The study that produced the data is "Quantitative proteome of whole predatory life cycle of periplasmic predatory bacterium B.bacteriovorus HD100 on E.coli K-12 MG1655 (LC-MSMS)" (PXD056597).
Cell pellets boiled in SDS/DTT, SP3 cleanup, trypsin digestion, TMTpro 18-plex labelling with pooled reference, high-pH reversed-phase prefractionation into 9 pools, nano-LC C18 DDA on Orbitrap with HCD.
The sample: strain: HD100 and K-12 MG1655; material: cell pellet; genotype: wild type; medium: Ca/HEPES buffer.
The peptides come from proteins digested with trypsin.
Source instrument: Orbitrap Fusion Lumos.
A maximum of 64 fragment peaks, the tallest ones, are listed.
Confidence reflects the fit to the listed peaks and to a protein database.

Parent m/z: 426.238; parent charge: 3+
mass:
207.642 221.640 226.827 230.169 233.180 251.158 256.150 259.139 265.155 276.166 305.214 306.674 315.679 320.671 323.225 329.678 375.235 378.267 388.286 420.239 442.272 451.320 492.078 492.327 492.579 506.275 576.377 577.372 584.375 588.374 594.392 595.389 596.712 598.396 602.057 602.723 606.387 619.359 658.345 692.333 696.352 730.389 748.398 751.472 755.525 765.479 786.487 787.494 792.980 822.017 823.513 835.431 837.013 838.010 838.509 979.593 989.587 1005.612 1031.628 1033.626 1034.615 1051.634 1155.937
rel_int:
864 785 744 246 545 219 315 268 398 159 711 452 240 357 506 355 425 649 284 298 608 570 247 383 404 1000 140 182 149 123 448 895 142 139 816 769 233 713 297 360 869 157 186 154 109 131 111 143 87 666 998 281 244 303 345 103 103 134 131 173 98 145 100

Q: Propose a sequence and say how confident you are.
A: [+304.2071]-HSEIMVTR (0.99)

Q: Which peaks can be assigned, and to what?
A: 221.640 b1²⁺; 256.150 b2-H2O²⁺; 259.139 y2-NH3; 265.155 b2²⁺; 276.166 y2; 305.214 whole tag; 320.671 b3-H2O²⁺; 329.678 b3²⁺; 375.235 y3; 420.239 parent-H2O³⁺; 442.272 b1; 506.275 y4; 619.359 y5; 658.345 b3; 730.389 y6-H2O; 748.398 y6; 835.431 y7